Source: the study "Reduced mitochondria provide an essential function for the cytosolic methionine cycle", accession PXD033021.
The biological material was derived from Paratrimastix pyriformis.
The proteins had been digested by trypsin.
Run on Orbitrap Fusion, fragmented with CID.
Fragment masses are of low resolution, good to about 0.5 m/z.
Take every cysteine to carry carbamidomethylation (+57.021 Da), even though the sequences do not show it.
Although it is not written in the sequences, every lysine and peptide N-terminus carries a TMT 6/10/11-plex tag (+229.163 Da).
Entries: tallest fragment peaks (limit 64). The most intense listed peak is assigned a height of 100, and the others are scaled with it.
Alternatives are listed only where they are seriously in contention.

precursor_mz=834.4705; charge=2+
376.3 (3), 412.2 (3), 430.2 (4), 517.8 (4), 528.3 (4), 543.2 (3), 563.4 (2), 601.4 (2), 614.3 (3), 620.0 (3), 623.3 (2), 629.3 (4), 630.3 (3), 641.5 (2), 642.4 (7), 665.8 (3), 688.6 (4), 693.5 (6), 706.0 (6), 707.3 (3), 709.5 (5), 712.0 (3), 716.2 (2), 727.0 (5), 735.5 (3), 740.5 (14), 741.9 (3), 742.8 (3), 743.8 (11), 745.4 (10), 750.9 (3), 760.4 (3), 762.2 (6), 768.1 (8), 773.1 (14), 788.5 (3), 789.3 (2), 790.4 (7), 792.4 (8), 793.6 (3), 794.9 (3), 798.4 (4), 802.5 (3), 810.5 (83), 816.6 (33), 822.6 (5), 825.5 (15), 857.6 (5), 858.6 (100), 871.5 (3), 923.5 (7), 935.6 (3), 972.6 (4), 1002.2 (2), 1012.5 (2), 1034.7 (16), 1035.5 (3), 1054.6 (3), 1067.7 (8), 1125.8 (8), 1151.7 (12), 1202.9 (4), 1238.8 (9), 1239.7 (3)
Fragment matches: 430.2 [y3 +M[Oxidation]TY]; 543.2 [y4 +L]; 810.5 [y7 +PGL]; 923.5 [y8 +I]; 1054.6 [y9 +M]; 745.4 [b5]; 858.6 [b6 +I]; 1125.8 [b9 +PGL]; 1238.8 [b10 +L]; 412.2 [y3-H2O]; 792.4 [y7-H2O]; 825.5 [parent-H2O^2]; 793.6 [y7-H2O isotope]; 1239.7 [b10 isotope]
Proposed peptide: LASLMIPGLLM[Oxidation]TY
Probability correct: 99%
Share of listed intensity explained: 49%
Bond coverage: 5 of 12
Organism: Paratrimastix pyriformis